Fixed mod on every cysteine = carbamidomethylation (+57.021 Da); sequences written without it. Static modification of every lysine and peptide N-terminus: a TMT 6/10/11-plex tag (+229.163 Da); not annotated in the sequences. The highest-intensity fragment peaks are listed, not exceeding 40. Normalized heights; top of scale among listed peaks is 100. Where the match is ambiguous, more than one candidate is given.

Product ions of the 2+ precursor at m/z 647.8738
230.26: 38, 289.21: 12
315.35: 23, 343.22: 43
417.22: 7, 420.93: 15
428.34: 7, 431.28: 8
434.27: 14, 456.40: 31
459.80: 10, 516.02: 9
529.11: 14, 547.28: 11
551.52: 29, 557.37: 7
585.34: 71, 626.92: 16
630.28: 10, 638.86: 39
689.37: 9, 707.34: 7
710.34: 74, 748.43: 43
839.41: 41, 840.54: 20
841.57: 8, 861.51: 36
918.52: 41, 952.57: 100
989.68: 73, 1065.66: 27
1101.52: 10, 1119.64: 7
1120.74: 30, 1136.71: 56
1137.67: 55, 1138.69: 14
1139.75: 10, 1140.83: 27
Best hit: LLEYLGAMR
How sure: 99%
Modifications: only the fixed ones
Theoretical neutral mass: 1293.7318 Da
Cleavages seen: 8 of 8
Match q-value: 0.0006
Organism: Paratrimastix pyriformis
Residues the ladder does not order: none
Labelled peaks:
230.26: 38 <unknown>, 289.21: 12 <y_2-NH3>
315.35: 23 <a_1>, 343.22: 43 <b_1>
417.22: 7 <y_4-NH3>, 420.93: 15 <unknown>
428.34: 7 <a_2>, 431.28: 8 <unknown>
434.27: 14 <y_4>, 456.40: 31 <b_2>
459.80: 10 <unknown>, 516.02: 9 <unknown>
529.11: 14 <unknown>, 547.28: 11 <y_5>
551.52: 29 <unknown>, 557.37: 7 <a_3>
585.34: 71 <b_3>, 626.92: 16 <unknown>
630.28: 10 <unknown>, 638.86: 39 <prec-H2O^2>
689.37: 9 <unknown>, 707.34: 7 <unknown>
710.34: 74 <y_6>, 748.43: 43 <b_4>
839.41: 41 <y_7>, 840.54: 20 <y_7 iso1>
841.57: 8 <unknown>, 861.51: 36 <b_5>
918.52: 41 <b_6>, 952.57: 100 <y_8>
989.68: 73 <b_7>, 1065.66: 27 <unknown>
1101.52: 10 <unknown>, 1119.64: 7 <unknown>
1120.74: 30 <b_8>, 1136.71: 56 <unknown>
1137.67: 55 <unknown>, 1138.69: 14 <unknown>
1139.75: 10 <unknown>, 1140.83: 27 <unknown>

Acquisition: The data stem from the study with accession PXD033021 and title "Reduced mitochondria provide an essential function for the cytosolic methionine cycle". The sample was taken from Paratrimastix pyriformis. Sample conditions: material: cells; tmt channels: differential centrifugation subcellular fractions (LOPIT). The digest was prepared with trypsin. Instrument and fragmentation method: Orbitrap Fusion, CID. MS2 resolution: low (0.5 m/z tolerance).